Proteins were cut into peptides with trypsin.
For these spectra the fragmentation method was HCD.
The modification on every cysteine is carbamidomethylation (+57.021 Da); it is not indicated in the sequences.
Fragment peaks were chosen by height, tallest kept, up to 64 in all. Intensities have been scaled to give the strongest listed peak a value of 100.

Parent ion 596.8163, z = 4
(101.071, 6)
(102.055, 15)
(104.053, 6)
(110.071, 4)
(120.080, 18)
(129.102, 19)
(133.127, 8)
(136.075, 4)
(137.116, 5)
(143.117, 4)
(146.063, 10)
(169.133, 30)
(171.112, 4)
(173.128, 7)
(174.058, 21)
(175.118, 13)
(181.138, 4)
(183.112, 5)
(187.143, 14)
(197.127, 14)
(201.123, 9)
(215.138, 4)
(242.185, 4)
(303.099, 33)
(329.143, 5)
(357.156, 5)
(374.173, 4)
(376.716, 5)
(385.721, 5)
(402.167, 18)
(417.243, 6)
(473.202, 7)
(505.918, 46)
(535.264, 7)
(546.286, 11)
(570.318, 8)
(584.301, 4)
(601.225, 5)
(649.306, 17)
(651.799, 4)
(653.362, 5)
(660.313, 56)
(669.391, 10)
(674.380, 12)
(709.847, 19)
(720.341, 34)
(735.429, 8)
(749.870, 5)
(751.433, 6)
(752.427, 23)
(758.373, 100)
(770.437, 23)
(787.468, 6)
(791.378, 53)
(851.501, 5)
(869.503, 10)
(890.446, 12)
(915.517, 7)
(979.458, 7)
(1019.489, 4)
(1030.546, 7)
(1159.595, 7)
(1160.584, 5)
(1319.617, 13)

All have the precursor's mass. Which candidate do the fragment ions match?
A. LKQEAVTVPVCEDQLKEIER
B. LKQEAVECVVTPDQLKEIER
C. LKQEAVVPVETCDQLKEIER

Answer: A (LKQEAVTVPVCEDQLKEIER).

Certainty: very strong, 99%
Labelled peaks: y1+ (175.118) | y3+ (417.243) | y4+ (546.286) | y5+ (674.380) | y6+ (787.468) | y7+ (915.517) | y8+ (1030.546) | y9+ (1159.595) | y10+ (1319.617) | y10++ (660.313) | y11++ (709.847) | y12++ (758.373) | y12+++ (505.918) | b2+ (242.185) | b5+ (570.318) | b6+ (669.391) | b7+ (770.437) | b7++ (385.721) | b8+ (869.503) | y10-NH3++ (651.799) | b7-H2O+ (752.427) | b7-H2O++ (376.716) | b8-H2O+ (851.501) | internal AV-CO (143.117) | internal VP-CO (169.133) | internal AV (171.112) | internal VT-CO (173.128) | internal VT-H2O (183.112) | internal VP (197.127) | internal VT (201.123) | internal QEA (329.143) | internal PVC (357.156) | internal PVCED (601.225) | imm(Q) (101.071) | imm(E) (102.055)